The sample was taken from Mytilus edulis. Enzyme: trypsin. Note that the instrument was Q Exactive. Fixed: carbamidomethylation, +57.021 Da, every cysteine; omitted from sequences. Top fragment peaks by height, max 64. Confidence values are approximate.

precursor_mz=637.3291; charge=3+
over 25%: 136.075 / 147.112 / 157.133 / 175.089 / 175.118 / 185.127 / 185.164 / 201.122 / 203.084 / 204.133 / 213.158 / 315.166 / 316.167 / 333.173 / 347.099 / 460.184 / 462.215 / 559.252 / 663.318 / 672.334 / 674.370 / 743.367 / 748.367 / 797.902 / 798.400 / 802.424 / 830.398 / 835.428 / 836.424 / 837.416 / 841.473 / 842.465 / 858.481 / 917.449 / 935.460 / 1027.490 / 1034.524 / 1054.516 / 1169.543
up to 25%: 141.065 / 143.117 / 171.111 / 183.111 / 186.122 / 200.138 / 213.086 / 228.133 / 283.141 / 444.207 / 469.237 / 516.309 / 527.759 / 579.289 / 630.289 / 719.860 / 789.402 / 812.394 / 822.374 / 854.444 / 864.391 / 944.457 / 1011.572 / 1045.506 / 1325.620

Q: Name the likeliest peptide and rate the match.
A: {"MALVGLGVDHDQLVEEGK": "secure, 99%"}

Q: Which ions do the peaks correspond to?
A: internal-GL-CO (143.117), y1 (147.112), internal-AL-CO (157.133), internal-GL (171.111), a2 (175.089), internal-AL (185.127), internal-LV-CO (185.164), y2-H2O (186.122), b2 (203.084), y2 (204.133), internal-LV (213.158), internal-GLG (228.133), y3-H2O (315.166), b3 (316.167), y3 (333.173), y4-H2O (444.207), y4 (462.215), y9++ (527.759), y12++ (663.318), y6 (674.370), y13++ (719.860), y14++ (748.367), b15++ (789.402), y15++ (797.902), y15++ isotope (798.400), y7 (802.424), y16++ (854.444), y8 (917.449), y9 (1054.516), y10 (1169.543), y12 (1325.620)

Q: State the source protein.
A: QCR2 (MEDL_49481, A0A8S3U2W9), residues 214 to 231.